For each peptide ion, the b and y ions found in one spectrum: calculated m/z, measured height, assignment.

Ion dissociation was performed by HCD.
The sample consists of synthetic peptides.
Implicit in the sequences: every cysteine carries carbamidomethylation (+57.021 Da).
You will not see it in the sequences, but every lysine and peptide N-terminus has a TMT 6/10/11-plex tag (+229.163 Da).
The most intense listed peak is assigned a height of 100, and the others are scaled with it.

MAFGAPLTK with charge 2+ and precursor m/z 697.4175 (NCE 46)
361.21 / 100 (b1)
376.28 / 38 (y1)
432.25 / 77 (b2)
477.32 / 43 (y2)
579.32 / 42 (b3)
590.41 / 10 (y3)
636.34 / 84 (b4)
687.46 / 50 (y4)
707.37 / 32 (b5)
758.50 / 5 (y5)
804.43 / 3 (b6)
815.52 / 7 (y6)
917.51 / 2 (b7)
962.59 / 3 (y7)
1033.62 / 2 (y8)

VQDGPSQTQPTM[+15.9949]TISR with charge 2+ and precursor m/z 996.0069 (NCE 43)
175.12 / 32 (y1)
262.15 / 9 (y2)
329.24 / 64 (b1)
375.24 / 25 (y3)
457.30 / 33 (b2)
476.28 / 14 (y4)
572.32 / 100 (b3)
629.35 / 22 (b4)
726.40 / 2 (b5)
813.43 / 10 (b6)
821.42 / 2 (y7)
941.49 / 11 (b7)
1042.54 / 7 (b8)
1170.60 / 7 (b9)

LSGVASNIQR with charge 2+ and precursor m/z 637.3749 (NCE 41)
175.12 / 100 (y1)
303.18 / 15 (y2)
343.25 / 42 (b1)
416.26 / 10 (y3)
430.29 / 21 (b2)
487.31 / 45 (b3)
530.30 / 7 (y4)
586.38 / 71 (b4)
617.34 / 10 (y5)
657.41 / 54 (b5)
688.37 / 13 (y6)
744.45 / 40 (b6)
787.44 / 6 (y7)
844.46 / 17 (y8)
858.49 / 66 (b7)
931.50 / 51 (y9)
971.57 / 7 (b8)

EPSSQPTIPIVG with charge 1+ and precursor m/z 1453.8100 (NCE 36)
359.21 / 100 (b1)
385.24 / 12 (y4)
456.27 / 10 (b2)
543.30 / 23 (b3)
630.33 / 35 (b4)
758.39 / 97 (b5)
855.44 / 10 (b6)
956.49 / 60 (b7)
1069.57 / 17 (b8)

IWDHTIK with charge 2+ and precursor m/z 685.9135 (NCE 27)
343.25 / 57 (b1)
364.24 / 4 (y4++)
376.28 / 60 (y1)
441.74 / 4 (b5++)
489.36 / 33 (y2)
514.79 / 9 (y6++)
529.33 / 19 (b2)
590.41 / 39 (y3)
644.36 / 100 (b3)
727.47 / 79 (y4)
781.42 / 17 (b4)
842.49 / 24 (y5)
882.47 / 16 (b5)
995.55 / 10 (b6)
1028.57 / 40 (y6)

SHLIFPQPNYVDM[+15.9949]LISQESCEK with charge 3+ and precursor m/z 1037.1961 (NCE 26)
376.28 / 33 (y1)
505.32 / 13 (y2)
567.35 / 7 (b3)
632.36 / 7 (b9++)
665.35 / 13 (y3)
680.43 / 40 (b4)
713.89 / 20 (b10++)
752.38 / 40 (y4)
763.42 / 20 (b11++)
820.94 / 33 (b12++)
827.50 / 53 (b5)
881.42 / 40 (y5)
894.45 / 47 (b13++)
951.00 / 53 (b14++)
1007.54 / 53 (b15++)
1009.48 / 27 (y6)
1029.49 / 33 (y15++)
1051.05 / 7 (b16++)
1052.61 / 53 (b7)
1096.51 / 100 (y7)
1179.60 / 20 (b18++)
1209.60 / 27 (y8)

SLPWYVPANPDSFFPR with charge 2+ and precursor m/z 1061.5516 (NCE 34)
175.12 / 3 (y1)
272.17 / 8 (y2)
317.20 / 62 (b1)
419.24 / 3 (y3)
430.29 / 100 (b2)
527.34 / 5 (b3)
566.31 / 2 (y4)
653.34 / 45 (y5)
713.42 / 15 (b4)
865.42 / 6 (y7)
876.48 / 28 (b5)
975.55 / 27 (b6)
979.46 / 2 (y8)
1143.64 / 1 (b8)
1147.55 / 32 (y10)
1246.62 / 6 (y11)
1257.68 / 2 (b9)
1409.68 / 3 (y12)
1692.82 / 3 (y14)

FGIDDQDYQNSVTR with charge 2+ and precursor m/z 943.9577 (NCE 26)
175.12 / 19 (y1)
276.17 / 4 (y2)
375.24 / 3 (y3)
377.24 / 28 (b1)
434.26 / 13 (b2)
462.27 / 7 (y4)
547.34 / 22 (b3)
576.31 / 5 (y5)
662.37 / 76 (b4)
704.37 / 6 (y6)
777.40 / 76 (b5)
867.43 / 100 (y7)
905.46 / 9 (b6)
982.46 / 7 (y8)
1020.48 / 88 (b7)
1110.52 / 63 (y9)
1183.55 / 10 (b8)
1225.54 / 53 (y10)
1311.61 / 9 (b9)
1340.57 / 17 (y11)
1425.65 / 5 (b10)
1453.66 / 4 (y12)
1510.68 / 22 (y13)
1512.68 / 3 (b11)
1611.75 / 4 (b12)

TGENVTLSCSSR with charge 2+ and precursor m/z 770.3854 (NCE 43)
175.12 / 66 (y1)
262.15 / 18 (y2)
331.22 / 29 (b1)
349.18 / 15 (y3)
388.24 / 15 (b2)
509.21 / 11 (y4)
517.28 / 42 (b3)
596.25 / 15 (y5)
631.32 / 100 (b4)
709.33 / 15 (y6)
730.39 / 36 (b5)
810.38 / 17 (y7)
831.44 / 57 (b6)
909.45 / 10 (y8)
944.53 / 9 (b7)
1023.49 / 18 (y9)
1209.55 / 22 (y11)

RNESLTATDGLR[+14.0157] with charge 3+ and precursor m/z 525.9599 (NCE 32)
189.13 / 75 (y1)
193.64 / 5 (b1++)
250.66 / 7 (b2++)
315.18 / 33 (b3++)
358.70 / 13 (b4++)
359.24 / 86 (y3)
415.24 / 20 (b5++)
465.76 / 35 (b6++)
474.27 / 31 (y4)
501.28 / 32 (b7++)
551.81 / 20 (b8++)
575.31 / 37 (y5)
609.32 / 100 (b9++)
637.83 / 33 (b10++)
646.35 / 30 (y6)
694.37 / 21 (b11++)
747.40 / 19 (y7)

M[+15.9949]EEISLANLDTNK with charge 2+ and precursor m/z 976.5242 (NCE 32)
376.28 / 35 (y1)
377.21 / 12 (b1)
490.32 / 24 (y2)
506.25 / 6 (b2)
591.37 / 100 (y3)
635.29 / 24 (b3)
706.39 / 29 (y4)
748.37 / 12 (b4)
819.48 / 18 (y5)
835.41 / 12 (b5)
933.52 / 29 (y6)
948.49 / 6 (b6)
1004.56 / 35 (y7)
1019.53 / 6 (b7)
1117.64 / 18 (y8)
1204.67 / 35 (y9)
1317.76 / 18 (y10)
1361.68 / 6 (b10)
1446.80 / 6 (y11)
1575.84 / 6 (y12)

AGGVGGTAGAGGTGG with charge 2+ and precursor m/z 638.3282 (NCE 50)
133.06 / 27 (y2)
234.11 / 9 (y3)
301.21 / 33 (b1)
358.23 / 25 (b2)
415.25 / 100 (b3)
514.32 / 79 (b4)
571.34 / 56 (b5)
628.36 / 76 (b6)
729.41 / 46 (b7)
800.45 / 15 (b8)
857.47 / 21 (b9)
928.50 / 2 (b10)

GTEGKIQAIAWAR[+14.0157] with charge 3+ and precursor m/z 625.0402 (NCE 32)
189.13 / 100 (y1)
260.17 / 6 (y2)
287.19 / 9 (b1)
388.24 / 8 (b2)
446.25 / 6 (y3)
466.28 / 36 (b5++)
517.28 / 37 (b3)
522.83 / 36 (b6++)
586.86 / 49 (b7++)
622.37 / 63 (b8++)
630.37 / 14 (y5)
650.41 / 4 (y9++)
678.92 / 87 (y10++)
701.41 / 22 (y6)
714.43 / 84 (b10++)
743.44 / 12 (y11++)
793.96 / 14 (y12++)
807.47 / 30 (b11++)
829.47 / 17 (y7)
842.99 / 43 (b12++)
942.55 / 7 (y8)

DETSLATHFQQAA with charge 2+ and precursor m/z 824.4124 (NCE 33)
161.09 / 7 (y2)
289.15 / 6 (y3)
345.20 / 20 (b1)
417.21 / 4 (y4)
474.24 / 23 (b2)
542.78 / 78 (b8++)
575.29 / 13 (b3)
616.31 / 48 (b9++)
662.32 / 44 (b4)
680.34 / 61 (b10++)
701.34 / 6 (y6)
744.37 / 31 (b11++)
775.40 / 54 (b5)
779.89 / 14 (b12++)
846.44 / 80 (b6)
873.42 / 2 (y8)
947.49 / 100 (b7)
1084.55 / 12 (b8)
1231.62 / 3 (b9)